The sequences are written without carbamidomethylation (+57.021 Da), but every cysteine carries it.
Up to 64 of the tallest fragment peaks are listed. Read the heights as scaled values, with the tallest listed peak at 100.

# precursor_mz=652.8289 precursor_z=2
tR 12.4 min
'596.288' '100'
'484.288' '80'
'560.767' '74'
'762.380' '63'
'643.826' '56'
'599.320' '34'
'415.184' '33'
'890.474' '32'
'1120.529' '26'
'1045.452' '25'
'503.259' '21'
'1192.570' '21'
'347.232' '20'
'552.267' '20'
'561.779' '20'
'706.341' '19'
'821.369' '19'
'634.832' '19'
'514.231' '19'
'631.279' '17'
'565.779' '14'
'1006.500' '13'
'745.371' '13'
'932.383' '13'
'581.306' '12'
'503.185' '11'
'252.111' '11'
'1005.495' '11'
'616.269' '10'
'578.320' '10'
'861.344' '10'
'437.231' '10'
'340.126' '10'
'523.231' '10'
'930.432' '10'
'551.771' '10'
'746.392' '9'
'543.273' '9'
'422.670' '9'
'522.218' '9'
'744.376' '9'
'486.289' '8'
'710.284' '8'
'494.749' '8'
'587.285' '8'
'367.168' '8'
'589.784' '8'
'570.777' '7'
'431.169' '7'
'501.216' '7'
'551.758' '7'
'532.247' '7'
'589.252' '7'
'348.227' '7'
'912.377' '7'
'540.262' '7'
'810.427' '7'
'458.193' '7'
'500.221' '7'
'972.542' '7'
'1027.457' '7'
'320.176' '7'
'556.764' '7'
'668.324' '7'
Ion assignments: 347.232 y3; 484.288 y4; 599.320 y5; 762.380 y6; 890.474 y7; 1005.495 y8; 503.259 y8(2+); 1120.529 y9; 560.767 y9(2+); 596.288 y10(2+); 415.184 b4; 543.273 b5; 706.341 b6; 821.369 b7; 1045.452 b9; 523.231 b9(2+); 581.306 y5-18; 744.376 y6-18; 437.231 y7-17(2+); 551.758 y9-18(2+); 587.285 y10-18(2+); 1027.457 b9-18; 514.231 b9-18(2+); 570.777 b10-18(2+); 643.826 precursor-18(2+); 340.126 int. DHS; 522.218 int. DDKY; 1006.500 y8+i
Top hit: LADDKYDHSIK
Estimated confidence: 99%
Mods: none | Chemical formula: C57H89N15O20 | Calculated monoisotopic mass: 1303.6408 Da | Share of listed intensity explained: 67% | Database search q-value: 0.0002 | Observed mass: 1303.643 Da

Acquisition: The sample is from Adineta vaga. The digestion used trypsin. Instrument of acquisition: timsTOF Pro.